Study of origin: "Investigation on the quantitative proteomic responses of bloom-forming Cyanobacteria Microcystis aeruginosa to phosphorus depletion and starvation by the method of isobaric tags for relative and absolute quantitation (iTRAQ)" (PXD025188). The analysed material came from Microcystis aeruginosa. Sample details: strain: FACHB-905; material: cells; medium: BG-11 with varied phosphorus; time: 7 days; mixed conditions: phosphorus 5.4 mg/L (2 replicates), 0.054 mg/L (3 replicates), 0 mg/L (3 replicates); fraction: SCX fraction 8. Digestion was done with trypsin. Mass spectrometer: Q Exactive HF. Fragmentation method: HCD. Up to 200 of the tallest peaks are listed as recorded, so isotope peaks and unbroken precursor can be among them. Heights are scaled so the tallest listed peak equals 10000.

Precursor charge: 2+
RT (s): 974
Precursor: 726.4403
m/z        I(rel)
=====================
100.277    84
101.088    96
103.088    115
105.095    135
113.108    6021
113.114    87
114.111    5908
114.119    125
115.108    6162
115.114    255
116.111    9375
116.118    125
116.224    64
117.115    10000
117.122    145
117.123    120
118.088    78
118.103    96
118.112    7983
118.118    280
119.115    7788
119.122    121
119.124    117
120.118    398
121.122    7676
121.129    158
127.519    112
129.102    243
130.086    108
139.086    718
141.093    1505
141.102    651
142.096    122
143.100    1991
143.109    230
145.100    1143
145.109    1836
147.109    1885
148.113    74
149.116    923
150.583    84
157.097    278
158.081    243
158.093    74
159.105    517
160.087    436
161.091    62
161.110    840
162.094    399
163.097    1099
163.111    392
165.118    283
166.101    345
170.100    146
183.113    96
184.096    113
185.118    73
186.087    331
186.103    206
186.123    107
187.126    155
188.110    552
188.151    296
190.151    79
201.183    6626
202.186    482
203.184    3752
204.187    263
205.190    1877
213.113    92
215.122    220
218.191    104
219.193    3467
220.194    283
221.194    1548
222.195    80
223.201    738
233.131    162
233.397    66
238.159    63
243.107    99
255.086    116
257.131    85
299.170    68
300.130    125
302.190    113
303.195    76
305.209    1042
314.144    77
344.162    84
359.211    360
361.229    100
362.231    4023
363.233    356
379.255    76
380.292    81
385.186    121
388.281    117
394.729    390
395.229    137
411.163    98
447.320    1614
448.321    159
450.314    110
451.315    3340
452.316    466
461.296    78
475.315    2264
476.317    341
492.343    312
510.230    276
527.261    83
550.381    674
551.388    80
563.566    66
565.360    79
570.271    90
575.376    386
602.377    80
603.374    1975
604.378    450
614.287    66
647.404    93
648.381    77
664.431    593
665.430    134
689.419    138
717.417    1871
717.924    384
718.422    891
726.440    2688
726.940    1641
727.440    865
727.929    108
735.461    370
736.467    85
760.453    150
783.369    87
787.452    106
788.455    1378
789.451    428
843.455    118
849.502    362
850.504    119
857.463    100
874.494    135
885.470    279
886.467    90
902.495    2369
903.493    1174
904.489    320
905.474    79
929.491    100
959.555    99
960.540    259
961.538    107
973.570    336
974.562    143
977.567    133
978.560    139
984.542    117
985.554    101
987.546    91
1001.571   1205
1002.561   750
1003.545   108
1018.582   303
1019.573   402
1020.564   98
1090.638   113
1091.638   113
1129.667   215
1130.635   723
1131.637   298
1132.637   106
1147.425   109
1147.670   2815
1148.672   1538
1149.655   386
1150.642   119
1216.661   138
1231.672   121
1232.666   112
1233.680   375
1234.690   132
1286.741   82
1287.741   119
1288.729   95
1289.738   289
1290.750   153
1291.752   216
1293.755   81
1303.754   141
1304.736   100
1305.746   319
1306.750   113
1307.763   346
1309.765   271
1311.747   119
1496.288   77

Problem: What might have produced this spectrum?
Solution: (itraq8)-GLQNANVK(itraq8) (very strong, 99%)

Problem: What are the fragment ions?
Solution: 451.315: y1, 550.381: y2, 664.431: y3, 735.461: y4, 849.502: y5, 977.567: y6, 1090.638: y7, 362.231: b1, 475.315: b2, 603.374: b3, 717.417: b4, 788.455: b5, 902.495: b6, 1001.571: b7, 647.404: y3-NH3, 960.540: y6-NH3, 885.470: b6-NH3, 984.542: b7-NH3, 447.320: a2, 575.376: a3, 689.419: a4, 760.453: a5, 874.494: a6, 973.570: a7, 726.440: precursor^2, 300.130: internal-NAN, 314.144: internal-QNA, 305.209: tag ion, 113.108: tag reporter, 113.114: tag reporter, 114.111: tag reporter, 114.119: tag reporter, 115.108: tag reporter, 115.114: tag reporter, 116.111: tag reporter, 116.118: tag reporter, 117.115: tag reporter, 117.122: tag reporter, 118.103: tag reporter, 118.112: tag reporter, 118.118: tag reporter, 119.115: tag reporter, 119.122: tag reporter, 120.118: tag reporter, 121.122: tag reporter, 363.233: b1 13C, 448.321: a2 13C, 452.316: y1 13C, 476.317: b2 13C, 551.388: y2 13C, 604.378: b3 13C, 665.430: y3 13C, 718.422: b4 13C, 726.940: precursor^2 13C, 727.440: precursor^2 13C2, 736.467: y4 13C, 850.504: y5 13C, 886.467: b6-NH3 13C, 903.493: b6 13C, 904.489: b6 13C2, 961.538: y6-NH3 13C, 985.554: b7-NH3 13C, 1091.638: y7 13C

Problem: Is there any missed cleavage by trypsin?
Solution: None present.

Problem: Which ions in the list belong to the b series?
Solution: b1, b2, b3, b4, b5, b6 and b7.